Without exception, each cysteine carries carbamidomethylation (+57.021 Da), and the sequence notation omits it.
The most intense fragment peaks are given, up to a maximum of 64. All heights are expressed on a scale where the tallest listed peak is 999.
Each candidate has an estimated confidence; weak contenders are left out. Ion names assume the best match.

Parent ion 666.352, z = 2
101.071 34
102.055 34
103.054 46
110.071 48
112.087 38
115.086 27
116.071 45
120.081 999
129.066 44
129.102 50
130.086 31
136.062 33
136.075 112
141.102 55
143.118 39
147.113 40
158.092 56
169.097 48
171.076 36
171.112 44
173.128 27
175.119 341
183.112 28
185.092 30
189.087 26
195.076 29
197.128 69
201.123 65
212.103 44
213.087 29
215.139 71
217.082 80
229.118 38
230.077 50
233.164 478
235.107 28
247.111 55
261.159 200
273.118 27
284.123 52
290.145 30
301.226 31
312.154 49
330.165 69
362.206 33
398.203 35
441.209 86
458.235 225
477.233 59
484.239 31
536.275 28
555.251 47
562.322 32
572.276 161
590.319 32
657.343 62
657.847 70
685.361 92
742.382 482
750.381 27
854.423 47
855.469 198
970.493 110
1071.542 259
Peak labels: 175.12 = y1 +R | 290.15 = y2 +D | 458.24 = y4 +PA | 572.28 = y5 +N | 685.36 = y6 +L | 742.38 = y7 +G | 855.47 = y8 +L | 970.49 = y9 +D | 1071.54 = y10 +T | 536.28 = y10 2+ | 261.16 = b2 +FL | 362.21 = b3 +T | 477.23 = b4 +D | 590.32 = b5 +L | 158.09 = y1-NH3 | 273.12 = y2-NH3 | 441.21 = y4-NH3 | 555.25 = y5-NH3 | 233.16 = a2 | 562.32 = a5 | 657.34 = parent-H2O 2+ | 141.10 = internal PA-CO | 143.12 = internal LG-CO | 169.10 = internal PA | 171.11 = internal LG | 189.09 = internal TD-CO | 197.13 = internal LT-H2O | 201.12 = internal DL-CO | 212.10 = internal NP | 215.14 = internal LT | 217.08 = internal TD | 229.12 = internal DL | 284.12 = internal PAD | 312.15 = internal LTD-H2O | 330.17 = internal LTD | 112.09 = immonium R-NH3 | 120.08 = immonium F | 657.85 = parent-H2O 2+ 13C
Candidate: FLTDLGLNPADR [0.99]
Modifications: none
Molecular formula: C59H94N16O19
Monoisotopic mass: 1330.6881 Da
Bonds covered: 9 of 11
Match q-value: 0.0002
From protein: Defective in cullin neddylation protein (bma-dcn-1, A0A0I9N576)
Position in protein: 90-101
Organism: Brugia malayi

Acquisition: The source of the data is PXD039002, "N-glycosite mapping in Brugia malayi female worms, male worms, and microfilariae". The sample was obtained from Brugia malayi. Sample conditions: material: microfilariae; time: microfilariae; treatment: PNGase F deglycosylation in 18O water; extract: total tryptic peptides (no enrichment). Proteolysis: trypsin. Fragmentation was carried out by HCD, with Q Exactive as the instrument.